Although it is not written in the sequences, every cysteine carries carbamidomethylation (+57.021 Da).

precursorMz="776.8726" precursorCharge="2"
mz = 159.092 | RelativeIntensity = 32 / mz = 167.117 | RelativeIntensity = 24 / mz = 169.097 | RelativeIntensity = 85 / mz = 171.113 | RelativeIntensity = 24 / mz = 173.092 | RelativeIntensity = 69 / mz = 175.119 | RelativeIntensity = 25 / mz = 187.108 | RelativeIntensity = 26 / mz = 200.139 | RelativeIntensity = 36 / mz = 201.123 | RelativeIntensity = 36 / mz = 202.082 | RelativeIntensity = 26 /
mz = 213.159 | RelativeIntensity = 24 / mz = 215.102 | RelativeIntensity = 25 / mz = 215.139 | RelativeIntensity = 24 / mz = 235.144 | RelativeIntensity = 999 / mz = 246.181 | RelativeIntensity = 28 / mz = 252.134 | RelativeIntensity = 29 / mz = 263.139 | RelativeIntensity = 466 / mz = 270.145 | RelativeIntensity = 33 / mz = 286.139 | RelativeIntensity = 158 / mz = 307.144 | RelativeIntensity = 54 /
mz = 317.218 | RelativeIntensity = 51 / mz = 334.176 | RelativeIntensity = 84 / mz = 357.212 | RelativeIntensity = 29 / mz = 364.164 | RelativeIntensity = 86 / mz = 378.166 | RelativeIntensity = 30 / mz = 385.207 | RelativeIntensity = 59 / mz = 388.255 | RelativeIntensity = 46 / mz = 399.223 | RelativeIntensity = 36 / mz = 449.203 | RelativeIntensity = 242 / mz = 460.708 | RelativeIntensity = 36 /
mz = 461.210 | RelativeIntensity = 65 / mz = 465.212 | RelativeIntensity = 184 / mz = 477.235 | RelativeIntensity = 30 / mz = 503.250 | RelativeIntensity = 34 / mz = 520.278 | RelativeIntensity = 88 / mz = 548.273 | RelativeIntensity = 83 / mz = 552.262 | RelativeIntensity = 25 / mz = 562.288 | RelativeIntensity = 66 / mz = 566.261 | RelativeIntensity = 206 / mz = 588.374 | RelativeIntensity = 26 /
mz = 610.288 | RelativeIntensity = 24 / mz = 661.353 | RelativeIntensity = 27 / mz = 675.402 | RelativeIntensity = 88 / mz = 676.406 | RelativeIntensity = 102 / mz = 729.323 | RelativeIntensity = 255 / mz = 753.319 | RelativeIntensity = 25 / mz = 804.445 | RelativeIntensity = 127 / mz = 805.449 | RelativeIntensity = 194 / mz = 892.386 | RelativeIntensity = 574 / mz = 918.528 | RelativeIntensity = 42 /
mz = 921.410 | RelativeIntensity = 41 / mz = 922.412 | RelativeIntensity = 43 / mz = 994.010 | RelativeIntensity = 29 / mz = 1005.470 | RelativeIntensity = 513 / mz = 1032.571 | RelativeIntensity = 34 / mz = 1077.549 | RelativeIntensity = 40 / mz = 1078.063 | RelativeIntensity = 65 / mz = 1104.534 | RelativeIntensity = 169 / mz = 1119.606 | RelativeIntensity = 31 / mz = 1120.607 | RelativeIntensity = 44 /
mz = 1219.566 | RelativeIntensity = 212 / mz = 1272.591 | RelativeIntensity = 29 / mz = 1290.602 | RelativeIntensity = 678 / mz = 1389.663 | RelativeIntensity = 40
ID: YVADVIYYTTGCK - firm, 99%
Formula: C71H105N15O22S
Precursor mass error: +1.7 ppm
Share of listed intensity explained: 75%
Cleavages seen: 11 of 12
Order not fixed by the main ion series: C12-K13
Ions assigned: 307.144 is y2+, 364.164 is y3+, 465.212 is y4+, 566.261 is y5+, 729.323 is y6+, 892.386 is y7+, 1005.470 is y8+, 1104.534 is y9+, 1219.566 is y10+, 610.288 is y10++, 1290.602 is y11+, 1389.663 is y12+, 263.139 is b2+, 334.176 is b3+, 449.203 is b4+, 548.273 is b5+, 661.353 is b6+, 1272.591 is y11-H2O+, 235.144 is a2+, 520.278 is a5+, 171.113 is int(VA), 187.108 is int(DV-CO), 213.159 is int(VI), 215.102 is int(DV), 286.139 is int(VAD), 385.207 is int(VADV), 399.223 is int(ADVI)

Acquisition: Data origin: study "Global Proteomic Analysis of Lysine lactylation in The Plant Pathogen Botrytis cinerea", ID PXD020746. Mycelia grown in YEPD, lysed in urea buffer, TCA/acetone precipitated, trypsin digested, high-pH reverse-phase fractionated, anti-lactyllysine immunoaffinity enriched; nanoLC C18 reversed-phase, Q Exactive Orbitrap data-dependent MS/MS. The sample: organism: Botrytis cinerea; strain: B05.10; material: mycelium; genotype: wild type; medium: YEPD; extract: anti-lactyllysine enriched tryptic peptides. Protease used: trypsin. Acquisition: HCD on Q Exactive HF.